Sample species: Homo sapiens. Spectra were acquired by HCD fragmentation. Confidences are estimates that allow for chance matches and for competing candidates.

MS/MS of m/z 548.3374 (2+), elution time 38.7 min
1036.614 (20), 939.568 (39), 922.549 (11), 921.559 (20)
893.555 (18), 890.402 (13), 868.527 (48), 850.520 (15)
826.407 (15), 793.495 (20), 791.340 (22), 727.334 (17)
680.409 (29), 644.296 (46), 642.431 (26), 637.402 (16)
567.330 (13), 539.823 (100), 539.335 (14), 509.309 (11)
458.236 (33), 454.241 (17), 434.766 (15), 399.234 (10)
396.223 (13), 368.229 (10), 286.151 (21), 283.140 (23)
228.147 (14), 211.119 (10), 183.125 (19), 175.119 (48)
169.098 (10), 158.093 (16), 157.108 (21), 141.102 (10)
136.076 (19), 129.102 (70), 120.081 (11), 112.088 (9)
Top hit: RAPELLLGAR
How sure: 0.99
Runners-up: none found
Modifications: none
Elemental formula: C48H86N16O13
Mass error: +3.8 ppm
Intensity explained: 61%
Interpreted peaks: Imm-R-NH3 at 112.088; int. AP-CO at 141.102; y1-H2O at 157.108; y1-NH3 at 158.093; int. AP at 169.098; y1 at 175.119; b2-NH3 at 211.119; b2 at 228.147; y3-NH3 at 286.151; y4-NH3 at 399.234; y8++ at 434.766; b4 at 454.241; parent-H2O++ at 539.335; parent-NH3++ at 539.823; b5 at 567.330; y6 at 642.431; b6 at 680.409; b7 at 793.495; b8 at 850.520; y8 at 868.527; a9 at 893.555; b9 at 921.559; y9-NH3 at 922.549; y9 at 939.568